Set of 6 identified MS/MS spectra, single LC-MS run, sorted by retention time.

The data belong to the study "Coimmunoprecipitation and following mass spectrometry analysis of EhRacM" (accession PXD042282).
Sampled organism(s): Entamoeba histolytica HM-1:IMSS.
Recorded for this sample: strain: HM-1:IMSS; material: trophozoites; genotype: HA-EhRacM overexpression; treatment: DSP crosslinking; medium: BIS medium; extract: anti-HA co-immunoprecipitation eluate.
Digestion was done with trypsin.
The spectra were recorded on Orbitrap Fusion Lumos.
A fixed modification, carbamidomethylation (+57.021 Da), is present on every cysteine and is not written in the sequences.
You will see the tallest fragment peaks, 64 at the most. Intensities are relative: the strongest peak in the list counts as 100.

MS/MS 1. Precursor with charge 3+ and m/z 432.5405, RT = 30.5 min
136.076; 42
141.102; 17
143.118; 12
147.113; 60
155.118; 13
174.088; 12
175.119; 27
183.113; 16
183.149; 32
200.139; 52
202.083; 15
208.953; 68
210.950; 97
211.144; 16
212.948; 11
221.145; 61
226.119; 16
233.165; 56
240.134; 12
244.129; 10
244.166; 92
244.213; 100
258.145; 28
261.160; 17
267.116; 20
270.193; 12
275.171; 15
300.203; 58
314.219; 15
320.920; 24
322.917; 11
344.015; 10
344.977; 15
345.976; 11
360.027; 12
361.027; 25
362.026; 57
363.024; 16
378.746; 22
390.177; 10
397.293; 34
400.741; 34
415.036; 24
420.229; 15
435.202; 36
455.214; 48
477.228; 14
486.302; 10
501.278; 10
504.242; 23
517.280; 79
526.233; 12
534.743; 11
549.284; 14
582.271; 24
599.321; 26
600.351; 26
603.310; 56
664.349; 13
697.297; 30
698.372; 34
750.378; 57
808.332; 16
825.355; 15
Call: NLDKQDFCQK (confidence 99%)
Peaks accounted for: y1 (147.113), a2 (200.139), y3 (435.202), y5 (697.297), y2-17 (258.145), b5 (599.321), y4 (582.271), y6-17 (808.332), y2 (275.171), y6 (825.355), y7(2+) (477.228), y8-17(2+) (526.233), y8(2+) (534.743)

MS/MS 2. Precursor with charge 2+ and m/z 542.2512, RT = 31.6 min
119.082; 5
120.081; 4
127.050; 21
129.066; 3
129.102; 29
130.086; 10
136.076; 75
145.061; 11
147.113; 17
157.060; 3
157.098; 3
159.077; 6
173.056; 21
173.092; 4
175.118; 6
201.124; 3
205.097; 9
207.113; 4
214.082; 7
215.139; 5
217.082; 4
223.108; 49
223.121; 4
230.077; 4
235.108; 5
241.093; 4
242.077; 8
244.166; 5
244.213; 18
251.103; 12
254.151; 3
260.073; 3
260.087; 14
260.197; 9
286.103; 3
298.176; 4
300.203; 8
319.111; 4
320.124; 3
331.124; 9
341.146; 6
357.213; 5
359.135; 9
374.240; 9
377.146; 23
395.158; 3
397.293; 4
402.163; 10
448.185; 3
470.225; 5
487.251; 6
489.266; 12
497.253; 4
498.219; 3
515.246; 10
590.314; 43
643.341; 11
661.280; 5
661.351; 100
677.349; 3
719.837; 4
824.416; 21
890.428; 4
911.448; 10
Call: GDSYATDNIK (confidence 99%)
Peaks accounted for: y6 (661.351), Imm-Y (136.076), int(SY-28) (223.108), y5 (590.314), y1-18 (129.102), b2 (173.056), y7 (824.416), y1 (147.113), b3 (260.087), y4 (489.266), int(SY) (251.103), y6-18 (643.341), a2 (145.061), y1-17 (130.086), y8 (911.448), int(ATDN) (402.163), y2 (260.197), int(TDN) (331.124), y3 (374.240), b3-18 (242.077), y3-17 (357.213), int(YA) (235.108), int(YA-28) (207.113), int(DN) (230.077), int(AT) (173.092), int(TD) (217.082)

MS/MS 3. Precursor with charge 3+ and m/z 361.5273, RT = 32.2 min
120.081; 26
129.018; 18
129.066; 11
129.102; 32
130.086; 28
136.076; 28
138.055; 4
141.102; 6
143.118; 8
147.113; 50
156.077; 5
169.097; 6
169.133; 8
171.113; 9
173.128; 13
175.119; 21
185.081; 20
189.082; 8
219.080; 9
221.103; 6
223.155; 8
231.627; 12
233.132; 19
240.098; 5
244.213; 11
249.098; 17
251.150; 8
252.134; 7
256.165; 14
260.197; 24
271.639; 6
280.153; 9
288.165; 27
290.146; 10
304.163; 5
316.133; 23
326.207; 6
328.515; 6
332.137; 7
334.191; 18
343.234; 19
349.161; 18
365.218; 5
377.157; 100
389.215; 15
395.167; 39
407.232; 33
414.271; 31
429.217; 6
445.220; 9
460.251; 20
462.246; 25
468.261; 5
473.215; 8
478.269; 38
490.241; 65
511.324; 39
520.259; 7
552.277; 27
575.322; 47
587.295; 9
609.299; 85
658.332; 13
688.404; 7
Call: EQHLPAM(+15.99)IK (confidence 99%)
Peaks accounted for: b3-18 (377.157), b4-18 (490.241), y1 (147.113), y5 (575.322), y5-64 (511.324), b3 (395.167), y4 (478.269), y3 (407.232), y1-18 (129.102), y4-64 (414.271), y1-17 (130.086), y5(2+) (288.165), y2 (260.197), int(PAM(+15.99)) (316.133), y3-64 (343.234), y5-64(2+) (256.165), b6-18 (658.332), int(AM(+15.99)) (219.080), b5-18 (587.295), int(HL-28) (223.155), b3-18(2+) (189.082), int(HL) (251.150), y6 (688.404), int(PA) (169.097), int(PA-28) (141.102), int(LPAM(+15.99)) (429.217), b2-18 (240.098)

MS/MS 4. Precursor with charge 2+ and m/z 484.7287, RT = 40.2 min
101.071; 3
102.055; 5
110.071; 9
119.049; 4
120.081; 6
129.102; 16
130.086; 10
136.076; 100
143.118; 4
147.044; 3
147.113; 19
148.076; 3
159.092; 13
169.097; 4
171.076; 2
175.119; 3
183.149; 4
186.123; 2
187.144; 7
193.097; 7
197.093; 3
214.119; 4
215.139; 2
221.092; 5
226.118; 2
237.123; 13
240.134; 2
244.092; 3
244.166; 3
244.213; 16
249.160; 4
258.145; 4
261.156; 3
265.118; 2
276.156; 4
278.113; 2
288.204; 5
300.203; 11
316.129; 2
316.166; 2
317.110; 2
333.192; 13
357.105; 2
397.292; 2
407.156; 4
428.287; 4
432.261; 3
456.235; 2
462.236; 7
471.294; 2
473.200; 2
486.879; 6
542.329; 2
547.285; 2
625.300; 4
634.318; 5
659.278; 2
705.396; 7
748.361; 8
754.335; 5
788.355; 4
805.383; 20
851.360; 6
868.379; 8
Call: YGNSDVWK (confidence 99%)
Peaks accounted for: Imm-Y (136.076), y7 (805.383), y1 (147.113), y1-18 (129.102), y2 (333.192), Imm-W (159.092), y1-17 (130.086), y6 (748.361), a2 (193.097), y5 (634.318), b2 (221.092), y7-17 (788.355), y3 (432.261), y2-17 (316.166), y4 (547.285), int(NSD) (317.110)

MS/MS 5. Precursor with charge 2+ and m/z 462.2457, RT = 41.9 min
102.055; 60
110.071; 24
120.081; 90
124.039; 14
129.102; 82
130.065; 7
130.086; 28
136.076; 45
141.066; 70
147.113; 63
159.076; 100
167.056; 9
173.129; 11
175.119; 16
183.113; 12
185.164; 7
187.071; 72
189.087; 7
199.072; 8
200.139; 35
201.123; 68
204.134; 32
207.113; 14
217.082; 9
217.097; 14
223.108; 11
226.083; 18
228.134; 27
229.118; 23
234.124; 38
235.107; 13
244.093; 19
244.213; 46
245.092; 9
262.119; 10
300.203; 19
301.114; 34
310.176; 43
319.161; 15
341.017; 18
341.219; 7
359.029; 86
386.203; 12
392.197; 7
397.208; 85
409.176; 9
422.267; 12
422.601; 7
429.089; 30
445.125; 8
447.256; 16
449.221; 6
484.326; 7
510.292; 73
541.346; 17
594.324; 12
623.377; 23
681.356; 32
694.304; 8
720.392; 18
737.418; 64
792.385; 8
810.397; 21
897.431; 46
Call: GENIISYK (confidence 99%)
Peaks accounted for: a2 (159.076), y3 (397.208), y1-18 (129.102), y4 (510.292), b2 (187.071), y6 (737.418), y1 (147.113), Imm-E (102.055), Imm-Y (136.076), y2 (310.176), b3 (301.114), y1-17 (130.086), y5 (623.377), y6-17 (720.392), int(NII) (341.219)
Probable co-eluting peptide: VENFSESFKDGK [z=3] - y2 (204.134), b2 (229.118), y3 (319.161), y4 (447.256), y5 (594.324), y6 (681.356), y7 (810.397), y8 (897.431)

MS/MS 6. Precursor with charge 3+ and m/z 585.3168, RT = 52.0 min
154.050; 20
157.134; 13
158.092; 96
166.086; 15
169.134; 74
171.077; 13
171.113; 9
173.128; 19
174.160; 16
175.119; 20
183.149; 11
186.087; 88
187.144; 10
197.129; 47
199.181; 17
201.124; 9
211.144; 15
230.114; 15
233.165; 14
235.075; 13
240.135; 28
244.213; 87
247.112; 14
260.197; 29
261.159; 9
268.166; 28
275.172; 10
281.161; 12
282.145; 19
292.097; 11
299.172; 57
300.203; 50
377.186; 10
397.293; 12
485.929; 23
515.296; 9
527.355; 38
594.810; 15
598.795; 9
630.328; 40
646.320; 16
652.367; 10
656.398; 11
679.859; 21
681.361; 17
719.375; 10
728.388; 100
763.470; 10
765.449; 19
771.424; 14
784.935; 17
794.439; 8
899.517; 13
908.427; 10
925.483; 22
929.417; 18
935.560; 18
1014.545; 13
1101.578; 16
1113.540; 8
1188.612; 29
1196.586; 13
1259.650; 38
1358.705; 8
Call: NALPVASSDKDEPGLLK (confidence 99%)
Peaks accounted for: y14(2+) (728.388), a2 (158.092), b2 (186.087), int(PV-28) (169.134), b3 (299.172), int(PV) (197.129), y12(2+) (630.328), y12 (1259.650), y5 (527.355), y11 (1188.612), y2 (260.197), int(PVA) (268.166), y14(3+) (485.929), y13(2+) (679.859), b3-17 (282.145), y15(2+) (784.935), y10 (1101.578), int(LP) (211.144), y11(2+) (594.810), y7 (771.424), y9 (1014.545), y8 (899.517), b3-18 (281.161), int(LP-28) (183.149), y6 (656.398), y3(2+) (187.144), int(VA) (171.113), y13 (1358.705)